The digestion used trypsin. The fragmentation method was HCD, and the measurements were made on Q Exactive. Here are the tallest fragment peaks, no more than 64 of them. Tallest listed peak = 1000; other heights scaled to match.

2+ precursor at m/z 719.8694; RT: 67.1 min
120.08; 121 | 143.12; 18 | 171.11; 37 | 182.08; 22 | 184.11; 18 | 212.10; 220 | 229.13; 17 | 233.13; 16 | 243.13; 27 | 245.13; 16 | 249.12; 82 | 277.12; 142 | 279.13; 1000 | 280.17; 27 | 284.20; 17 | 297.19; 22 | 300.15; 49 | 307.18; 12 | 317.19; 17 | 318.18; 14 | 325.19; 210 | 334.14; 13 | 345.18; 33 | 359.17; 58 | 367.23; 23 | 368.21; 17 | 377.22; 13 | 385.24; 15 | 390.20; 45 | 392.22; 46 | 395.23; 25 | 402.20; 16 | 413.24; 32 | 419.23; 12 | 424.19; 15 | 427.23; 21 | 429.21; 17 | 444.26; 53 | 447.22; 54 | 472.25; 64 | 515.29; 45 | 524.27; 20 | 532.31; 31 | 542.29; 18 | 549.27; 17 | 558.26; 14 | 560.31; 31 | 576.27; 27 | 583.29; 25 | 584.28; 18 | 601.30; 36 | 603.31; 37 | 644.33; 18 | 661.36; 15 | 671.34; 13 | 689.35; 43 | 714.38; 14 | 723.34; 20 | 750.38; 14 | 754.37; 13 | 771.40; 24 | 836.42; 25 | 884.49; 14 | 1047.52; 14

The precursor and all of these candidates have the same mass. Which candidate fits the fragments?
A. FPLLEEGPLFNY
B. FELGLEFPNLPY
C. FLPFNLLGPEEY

B, FELGLEFPNLPY. A count of matched b and y ions gives 2 for A, 12 for B and 1 for C.

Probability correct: 0.99
Explained peaks: 120.08 = imm F; 143.12 = int. LG-CO; 171.11 = int. LG; 182.08 = y1; 184.11 = int. PN-CO; 212.10 = int. PN; 243.13 = int. EL; 245.13 = int. FP; 249.12 = a2; 277.12 = b2; 279.13 = y2; 284.20 = int. LGL; 300.15 = int. ELG; 325.19 = int. PNL; 359.17 = int. FPN; 390.20 = b3; 392.22 = y3; 413.24 = int. ELGL; 419.23 = a4; 429.21 = b4-H2O; 447.22 = b4; 472.25 = int. FPNL; 532.31 = a5; 560.31 = b5; 603.31 = y5; 661.36 = a6; 671.34 = b6-H2O; 689.35 = b6; 750.38 = y6; 836.42 = b7; 1047.52 = b9